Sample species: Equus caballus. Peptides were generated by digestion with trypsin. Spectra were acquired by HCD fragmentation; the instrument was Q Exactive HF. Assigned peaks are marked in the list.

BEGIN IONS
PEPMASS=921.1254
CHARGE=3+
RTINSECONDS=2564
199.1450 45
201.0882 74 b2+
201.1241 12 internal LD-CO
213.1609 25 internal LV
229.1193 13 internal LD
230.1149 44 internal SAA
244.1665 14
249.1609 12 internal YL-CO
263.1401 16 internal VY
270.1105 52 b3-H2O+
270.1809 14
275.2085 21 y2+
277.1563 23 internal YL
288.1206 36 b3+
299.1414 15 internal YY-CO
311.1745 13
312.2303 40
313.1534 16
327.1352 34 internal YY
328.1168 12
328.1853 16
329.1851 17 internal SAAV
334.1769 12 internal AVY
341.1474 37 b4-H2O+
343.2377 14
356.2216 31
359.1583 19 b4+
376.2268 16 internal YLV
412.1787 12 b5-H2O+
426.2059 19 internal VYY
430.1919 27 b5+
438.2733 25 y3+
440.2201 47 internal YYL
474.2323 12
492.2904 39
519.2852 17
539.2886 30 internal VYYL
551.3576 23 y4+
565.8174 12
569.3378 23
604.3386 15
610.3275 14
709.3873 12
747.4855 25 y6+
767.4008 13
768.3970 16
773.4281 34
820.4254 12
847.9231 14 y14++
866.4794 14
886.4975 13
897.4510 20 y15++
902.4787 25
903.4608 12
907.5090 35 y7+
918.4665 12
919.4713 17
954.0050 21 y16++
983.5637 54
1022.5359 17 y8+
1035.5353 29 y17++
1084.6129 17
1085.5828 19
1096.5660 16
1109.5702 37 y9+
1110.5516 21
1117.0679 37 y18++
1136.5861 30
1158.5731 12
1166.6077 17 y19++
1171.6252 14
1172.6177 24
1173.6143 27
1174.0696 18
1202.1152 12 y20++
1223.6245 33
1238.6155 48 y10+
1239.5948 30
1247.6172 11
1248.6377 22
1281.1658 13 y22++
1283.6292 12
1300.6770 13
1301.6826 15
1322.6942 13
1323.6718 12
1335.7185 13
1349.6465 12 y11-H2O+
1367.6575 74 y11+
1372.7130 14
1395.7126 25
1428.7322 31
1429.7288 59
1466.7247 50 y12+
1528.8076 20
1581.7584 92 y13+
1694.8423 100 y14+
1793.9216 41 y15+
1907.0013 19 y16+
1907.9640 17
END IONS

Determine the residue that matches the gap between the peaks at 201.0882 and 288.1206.
The gap is 87.0324, which matches serine (S), residue mass 87.0320.

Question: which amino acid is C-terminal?
It is lysine (K).

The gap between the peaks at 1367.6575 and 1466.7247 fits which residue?
Subtraction gives 99.0672, which matches the residue mass of valine (V) (99.0684).

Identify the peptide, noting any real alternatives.
AESAAVYYLVLDVEESDC[+57.0215]PVLYKK
Confidence in the match: probable

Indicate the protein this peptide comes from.
Histidine-rich glycoprotein (hrg, A0A915VF08), residues 64 to 87.